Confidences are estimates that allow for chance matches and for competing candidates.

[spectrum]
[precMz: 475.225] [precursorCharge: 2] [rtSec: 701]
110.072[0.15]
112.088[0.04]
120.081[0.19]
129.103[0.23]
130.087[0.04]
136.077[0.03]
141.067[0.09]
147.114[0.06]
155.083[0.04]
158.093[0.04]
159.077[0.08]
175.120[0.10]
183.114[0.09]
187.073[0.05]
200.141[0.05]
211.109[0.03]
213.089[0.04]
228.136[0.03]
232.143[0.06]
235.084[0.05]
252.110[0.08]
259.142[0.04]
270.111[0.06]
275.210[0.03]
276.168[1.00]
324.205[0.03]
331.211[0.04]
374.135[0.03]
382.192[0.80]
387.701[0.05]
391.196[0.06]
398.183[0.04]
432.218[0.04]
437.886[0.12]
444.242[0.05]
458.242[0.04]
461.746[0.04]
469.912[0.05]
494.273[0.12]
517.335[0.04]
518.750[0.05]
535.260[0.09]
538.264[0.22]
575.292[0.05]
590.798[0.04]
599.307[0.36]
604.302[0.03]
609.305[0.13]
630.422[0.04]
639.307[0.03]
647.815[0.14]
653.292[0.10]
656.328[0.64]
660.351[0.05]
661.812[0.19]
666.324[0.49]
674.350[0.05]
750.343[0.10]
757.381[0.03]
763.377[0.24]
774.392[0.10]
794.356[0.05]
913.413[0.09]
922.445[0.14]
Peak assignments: imm R-NH3 112.088; imm Y 136.077; y1-NH3 158.093; a2 159.077; y1 175.120; b2 187.073; y2 232.143; int(DPG) 270.111; y3 331.211; y7 2+ 382.192; y4 494.273; y5 609.305; y6 666.324; y7 763.377
Candidate: ADPGDYVGR
How sure: 0.99
Also possible: nothing close
Modified residues: none
Chemical formula: C40H60N12O15
Calculated monoisotopic mass: 948.4301 Da
Protein: Indole-3-glycerol phosphate synthase (trpC, A0A8S0WGQ3)
Protein positions: 247-255
Order not shown by the fragments: A1-D2
Probably co-isolated: LNKRYPDFDTR (3+, m/z 475.58): b2 228.136; y2 276.168; y3 391.196; y4 538.264; y5 653.292; y6 750.343; y7 913.413

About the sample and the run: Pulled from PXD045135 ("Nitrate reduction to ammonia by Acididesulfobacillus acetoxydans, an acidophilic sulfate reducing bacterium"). The biological source of the sample is Acididesulfobacillus acetoxydans. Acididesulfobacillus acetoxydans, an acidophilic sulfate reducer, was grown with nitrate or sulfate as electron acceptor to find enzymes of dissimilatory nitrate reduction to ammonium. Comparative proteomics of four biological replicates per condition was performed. Sample details: strain: DSM 29876; material: cells; medium: anoxic basal medium with glycerol and yeast extract; time: mid-exponential phase; treatment: sulfate as electron acceptor (20 mM sulfate). enzyme=trypsin. The peptide ions were fragmented by HCD; the mass spectrometer was Orbitrap Exploris 480.